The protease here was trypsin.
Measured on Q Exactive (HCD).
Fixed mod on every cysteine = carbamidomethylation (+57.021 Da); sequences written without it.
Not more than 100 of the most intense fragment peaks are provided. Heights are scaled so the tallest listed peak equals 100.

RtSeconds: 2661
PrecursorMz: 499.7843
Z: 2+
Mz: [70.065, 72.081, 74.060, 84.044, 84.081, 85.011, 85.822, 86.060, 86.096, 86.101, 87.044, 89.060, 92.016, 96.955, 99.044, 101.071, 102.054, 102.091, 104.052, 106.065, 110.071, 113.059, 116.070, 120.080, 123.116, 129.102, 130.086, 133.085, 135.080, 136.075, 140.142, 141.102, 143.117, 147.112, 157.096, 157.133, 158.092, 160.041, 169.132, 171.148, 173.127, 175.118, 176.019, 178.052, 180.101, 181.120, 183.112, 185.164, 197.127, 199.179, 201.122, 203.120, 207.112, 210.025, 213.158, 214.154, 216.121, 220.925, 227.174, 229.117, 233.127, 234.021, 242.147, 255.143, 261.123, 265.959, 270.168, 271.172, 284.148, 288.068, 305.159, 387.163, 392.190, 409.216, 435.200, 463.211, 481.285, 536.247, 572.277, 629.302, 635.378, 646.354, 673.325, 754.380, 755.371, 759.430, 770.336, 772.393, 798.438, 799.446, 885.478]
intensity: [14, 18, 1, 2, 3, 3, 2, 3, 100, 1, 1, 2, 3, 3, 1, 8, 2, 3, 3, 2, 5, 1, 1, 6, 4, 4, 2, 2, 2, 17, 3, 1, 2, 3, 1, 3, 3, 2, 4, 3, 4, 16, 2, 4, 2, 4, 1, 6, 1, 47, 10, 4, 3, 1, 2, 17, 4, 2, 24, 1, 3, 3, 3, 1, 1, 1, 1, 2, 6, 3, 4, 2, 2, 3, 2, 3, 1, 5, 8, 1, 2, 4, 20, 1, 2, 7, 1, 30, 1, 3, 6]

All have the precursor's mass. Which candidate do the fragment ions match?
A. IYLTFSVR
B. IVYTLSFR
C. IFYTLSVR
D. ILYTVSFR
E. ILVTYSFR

Answer: E

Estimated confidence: confident, 99%
Interpreted peaks:
m/z 86.096: imm. L/I
m/z 199.179: a2
m/z 772.393: y6
m/z 227.174: b2
m/z 673.325: y5
m/z 72.081: imm. V
m/z 136.075: imm. Y
m/z 175.118: y1
m/z 201.122: VT internal
m/z 572.277: y4
m/z 885.478: y7
m/z 185.164: LV-28 internal
m/z 120.080: imm. F
m/z 173.127: VT-28 internal
m/z 305.159: y2-17
m/z 409.216: y3
m/z 158.092: y1-17
m/z 392.190: y3-17
m/z 755.371: y6-17
m/z 213.158: LV internal
m/z 74.060: imm. T
m/z 754.380: y6-18
m/z 183.112: VT-18 internal